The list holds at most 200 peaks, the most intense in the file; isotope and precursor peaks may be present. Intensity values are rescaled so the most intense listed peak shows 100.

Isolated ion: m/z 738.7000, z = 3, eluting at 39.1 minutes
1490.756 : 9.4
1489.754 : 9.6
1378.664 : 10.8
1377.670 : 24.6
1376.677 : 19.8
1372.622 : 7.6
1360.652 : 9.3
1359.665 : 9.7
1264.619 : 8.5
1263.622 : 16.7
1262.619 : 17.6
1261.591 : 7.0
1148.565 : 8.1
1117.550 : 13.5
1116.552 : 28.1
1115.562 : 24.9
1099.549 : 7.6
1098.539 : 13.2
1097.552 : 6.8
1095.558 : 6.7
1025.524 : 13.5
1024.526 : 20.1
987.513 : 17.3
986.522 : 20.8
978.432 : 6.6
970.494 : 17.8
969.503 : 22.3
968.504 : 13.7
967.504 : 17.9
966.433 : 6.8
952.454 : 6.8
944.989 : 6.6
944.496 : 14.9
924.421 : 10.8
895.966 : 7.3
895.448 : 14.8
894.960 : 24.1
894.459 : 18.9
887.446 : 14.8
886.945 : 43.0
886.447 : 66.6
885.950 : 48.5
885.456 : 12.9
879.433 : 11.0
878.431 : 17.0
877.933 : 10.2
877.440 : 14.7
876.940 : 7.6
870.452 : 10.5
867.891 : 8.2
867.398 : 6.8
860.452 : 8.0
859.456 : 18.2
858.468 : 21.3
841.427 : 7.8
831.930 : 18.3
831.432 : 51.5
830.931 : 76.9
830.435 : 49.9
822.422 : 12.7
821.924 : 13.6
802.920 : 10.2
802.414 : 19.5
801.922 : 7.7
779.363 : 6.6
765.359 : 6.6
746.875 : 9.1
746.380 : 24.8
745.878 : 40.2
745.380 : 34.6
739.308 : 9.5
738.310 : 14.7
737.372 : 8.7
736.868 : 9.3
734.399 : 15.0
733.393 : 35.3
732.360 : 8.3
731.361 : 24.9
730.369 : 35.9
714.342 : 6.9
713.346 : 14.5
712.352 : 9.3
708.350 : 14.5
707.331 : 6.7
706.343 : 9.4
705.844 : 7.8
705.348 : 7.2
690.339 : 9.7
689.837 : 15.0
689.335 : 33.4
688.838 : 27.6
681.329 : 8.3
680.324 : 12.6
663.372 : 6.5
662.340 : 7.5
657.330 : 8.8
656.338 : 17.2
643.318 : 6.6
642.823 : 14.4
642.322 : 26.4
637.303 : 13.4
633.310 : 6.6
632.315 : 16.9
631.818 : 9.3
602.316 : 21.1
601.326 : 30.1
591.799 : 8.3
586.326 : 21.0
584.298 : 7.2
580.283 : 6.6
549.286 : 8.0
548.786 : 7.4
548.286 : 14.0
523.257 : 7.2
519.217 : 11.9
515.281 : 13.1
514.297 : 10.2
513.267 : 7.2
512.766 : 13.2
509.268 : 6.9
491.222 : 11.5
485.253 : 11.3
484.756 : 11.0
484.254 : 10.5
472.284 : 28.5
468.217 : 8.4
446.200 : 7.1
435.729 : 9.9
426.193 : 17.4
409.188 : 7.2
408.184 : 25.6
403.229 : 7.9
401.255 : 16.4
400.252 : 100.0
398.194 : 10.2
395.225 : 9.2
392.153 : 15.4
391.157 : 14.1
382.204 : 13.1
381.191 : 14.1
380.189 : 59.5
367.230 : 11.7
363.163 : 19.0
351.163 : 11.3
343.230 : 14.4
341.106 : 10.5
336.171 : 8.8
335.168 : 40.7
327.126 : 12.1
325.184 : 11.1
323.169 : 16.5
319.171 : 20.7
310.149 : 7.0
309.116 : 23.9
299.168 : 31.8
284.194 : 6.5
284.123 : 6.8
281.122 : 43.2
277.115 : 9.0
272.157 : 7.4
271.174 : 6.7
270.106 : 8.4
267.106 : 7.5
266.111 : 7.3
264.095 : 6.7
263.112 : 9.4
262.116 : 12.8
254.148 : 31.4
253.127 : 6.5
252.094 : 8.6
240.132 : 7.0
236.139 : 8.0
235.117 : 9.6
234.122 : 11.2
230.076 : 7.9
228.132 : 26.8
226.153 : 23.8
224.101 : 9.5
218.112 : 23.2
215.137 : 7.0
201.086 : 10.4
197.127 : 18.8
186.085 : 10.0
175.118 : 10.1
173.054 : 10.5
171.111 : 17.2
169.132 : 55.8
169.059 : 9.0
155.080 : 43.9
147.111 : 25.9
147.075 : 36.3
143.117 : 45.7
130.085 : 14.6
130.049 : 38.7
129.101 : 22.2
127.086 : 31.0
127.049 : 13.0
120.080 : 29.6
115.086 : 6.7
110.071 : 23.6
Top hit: GDGPVQ[+0.9840]GIINFEQKESNGPVK (tentative, 45%); GDGPVQGIIN[+0.9840]FEQKESNGPVK (speculative, 35%); GDGPVQGIINFEQKESNGPVK as its M+1 isotope (speculative, 15%)
Protein match: Superoxide dismutase [Cu-Zn] (SOD1, P00441)
Residues: 11-31
Neutral mass: 2213.078 Da
Interpreted peaks, assuming the first: y4 = 400.252 | y15(2+) M+1 = 830.931 | y16-NH3(2+) = 886.447 | y15(2+) M+2 = 831.432 | y15(2+) = 830.435 | y16-H2O(2+) = 885.950 | y16-NH3(2+) M+1 = 886.945 | y13(2+) M+1 = 745.878 | y7 = 730.369 | y13(2+) = 745.380 | y12(2+) M+1 = 689.335 | internal GPV = 254.148 | y6 = 601.326 | imm F = 120.080 | y12(2+) = 688.838 | y1 = 147.111 | b5-H2O = 408.184 | y10 = 1115.562 | y13(2+) M+2 = 746.380 | y12 M+1 = 1377.670 | y16(2+) = 894.960 | b4-H2O = 309.116 | y9-NH3 = 969.503 | y1-H2O = 129.101 | y8 = 858.468 | y9 = 986.522 | y12 = 1376.677 | y15(2+) M+3 = 831.930 | y11 = 1262.619 | b5 = 426.193 | y11 M+1 = 1263.622 | y4 M+1 = 401.255 | y12(2+) M+2 = 689.837 | y17(2+) = 944.496 | y16-NH3(2+) M+2 = 887.446 | y1-NH3 = 130.085 | y7-NH3 = 713.346 | y3 = 343.230 | internal NFE = 391.157 | y15-NH3(2+) = 821.924 | y10-NH3 = 1098.539 | y15-NH3(2+) M+1 = 822.422 | y12-NH3(2+) = 680.324 | b4 = 327.126 | internal NFEQ = 519.217 | y9-NH3(2+) = 485.253 | y9-H2O(2+) = 484.756 | y12 M+2 = 1378.664 | b2 = 173.054 | y5 = 514.297 | y12-NH3 = 1359.665 | y12(2+) M+3 = 690.339 | y13 = 1489.754 | y13 M+1 = 1490.756 | y11(2+) = 631.818 | y13-NH3(2+) = 736.868 | y7-H2O = 712.352 | y13(2+) M+3 = 746.875 | y13-NH3(2+) M+1 = 737.372 | y11 M+2 = 1264.619 | internal DGP = 270.106 | b3 = 230.076 | y8-NH3 = 841.427 | y14(2+) = 801.922 | y10-NH3 M+1 = 1099.549 | y18(3+) = 662.340 | b5-H2O M+1 = 409.188 | y6-NH3 = 584.298 | b10 = 952.454 | y10-H2O = 1097.552 | b8-H2O = 707.331 | internal GII = 284.194

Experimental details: The origin of the sample is Homo sapiens. The proteins were cleaved with trypsin. Fragmentation: HCD.